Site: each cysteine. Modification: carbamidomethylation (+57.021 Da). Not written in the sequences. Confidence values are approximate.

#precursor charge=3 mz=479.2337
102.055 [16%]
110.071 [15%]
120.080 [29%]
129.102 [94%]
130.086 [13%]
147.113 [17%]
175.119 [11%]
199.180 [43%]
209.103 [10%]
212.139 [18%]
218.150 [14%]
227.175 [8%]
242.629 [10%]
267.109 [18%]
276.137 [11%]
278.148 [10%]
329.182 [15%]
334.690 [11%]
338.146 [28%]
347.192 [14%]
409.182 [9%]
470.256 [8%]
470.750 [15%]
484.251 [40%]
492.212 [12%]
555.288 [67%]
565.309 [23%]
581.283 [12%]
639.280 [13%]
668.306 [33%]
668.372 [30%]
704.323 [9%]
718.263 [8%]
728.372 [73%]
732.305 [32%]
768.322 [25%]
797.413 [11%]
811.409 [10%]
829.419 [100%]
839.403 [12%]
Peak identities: 147.113 (y1), 218.150 (y2), 347.192 (y3), 484.251 (y4), 242.629 (y4++), 555.288 (y5), 278.148 (y5++), 668.372 (y6), 334.690 (y6++), 797.413 (y7), 276.137 (b2), 492.212 (b4), 639.280 (b5), 768.322 (b6), 129.102 (y1-H2O), 130.086 (y1-NH3), 329.182 (y3-H2O), 212.139 (b2-CH4SO), 704.323 (b6-CH4SO), 338.146 (internal AHE), 409.182 (internal AHEA), 102.055 (Imm-E), 110.071 (Imm-H), 120.080 (Imm-F)
Likeliest peptide: M(ox)KTDFEIAHEAK
Match probability: 0.99
Modified residues: oxidation on M1 | Protein match: Formate--tetrahydrofolate ligase (fhs, A0A2D3NBK1) | Organism: Prevotella intermedia | Neutral mass: 1434.679 Da | Order taken from the database: M1-K2, T3-D4

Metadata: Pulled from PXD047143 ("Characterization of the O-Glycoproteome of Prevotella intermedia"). The sample is from Prevotella intermedia ATCC 25611 = DSM 20706. Proteins were proteolysed with trypsin. MS instrument: Orbitrap Fusion Lumos.